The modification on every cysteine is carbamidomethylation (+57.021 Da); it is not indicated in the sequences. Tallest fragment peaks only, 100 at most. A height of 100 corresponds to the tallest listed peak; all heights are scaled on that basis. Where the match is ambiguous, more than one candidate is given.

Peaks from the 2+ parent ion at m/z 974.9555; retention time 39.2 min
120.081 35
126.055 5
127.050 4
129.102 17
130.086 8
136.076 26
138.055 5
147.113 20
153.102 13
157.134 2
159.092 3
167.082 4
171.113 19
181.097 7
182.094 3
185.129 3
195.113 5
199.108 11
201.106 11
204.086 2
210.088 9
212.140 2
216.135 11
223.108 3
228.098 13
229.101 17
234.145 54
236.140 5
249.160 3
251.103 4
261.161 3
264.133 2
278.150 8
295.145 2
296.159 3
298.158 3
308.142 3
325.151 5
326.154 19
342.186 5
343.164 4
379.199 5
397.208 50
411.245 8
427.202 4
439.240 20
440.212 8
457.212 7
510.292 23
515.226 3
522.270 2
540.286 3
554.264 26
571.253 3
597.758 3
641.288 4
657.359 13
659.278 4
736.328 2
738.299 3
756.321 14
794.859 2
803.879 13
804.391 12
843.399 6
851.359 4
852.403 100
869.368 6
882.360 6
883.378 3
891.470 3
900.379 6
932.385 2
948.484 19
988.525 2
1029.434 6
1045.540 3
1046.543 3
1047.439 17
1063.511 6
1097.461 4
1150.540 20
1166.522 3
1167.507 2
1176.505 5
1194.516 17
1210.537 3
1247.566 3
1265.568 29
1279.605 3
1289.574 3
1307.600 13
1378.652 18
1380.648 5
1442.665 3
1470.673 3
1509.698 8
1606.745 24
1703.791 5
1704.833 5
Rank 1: [+43.0058]-TTPPMLDSDGSFFLYSK (likely)
Precursor neutral mass: 1947.896 Da
Labelled peaks:
  120.081 Imm-F
  129.102 y1-H2O
  130.086 y1-NH3
  136.076 Imm-Y
  147.113 y1
  171.113 TP-CO internal
  181.097 TP-H2O internal
  195.113 PP internal
  199.108 TP internal
  201.106 PM-CO internal
  216.135 y2-H2O
  223.108 YS-CO internal
  228.098 b2-H2O
  229.101 PM internal
  234.145 y2
  251.103 YS internal
  261.161 FL internal
  278.150 TPP-H2O internal
  295.145 FF internal
  296.159 TPP internal
  325.151 b3-H2O
  326.154 PPM internal
  342.186 PML internal
  343.164 b3
  379.199 y3-H2O
  397.208 y3
  427.202 TPPM internal
  439.240 PPML internal
  440.212 b4
  457.212 PMLD internal
  510.292 y4
  554.264 PPMLD internal
  571.253 b5
  657.359 y5
  803.879 y14++
  843.399 y15-H2O++
  852.403 y15++
  891.470 y7
  948.484 y8
  1063.511 y9
  1150.540 y10
  1247.566 y11-H2O
  1265.568 y11
  1378.652 y12
  1509.698 y13
  1606.745 y14
  1703.791 y15

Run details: The sample was prepared from Homo sapiens. The sample: material: serum; clinical group: HLA-conferred type 1 diabetes risk; time: time of delivery. Protein digestion was performed with trypsin. MS/MS on Q Exactive HF, fragmentation by HCD.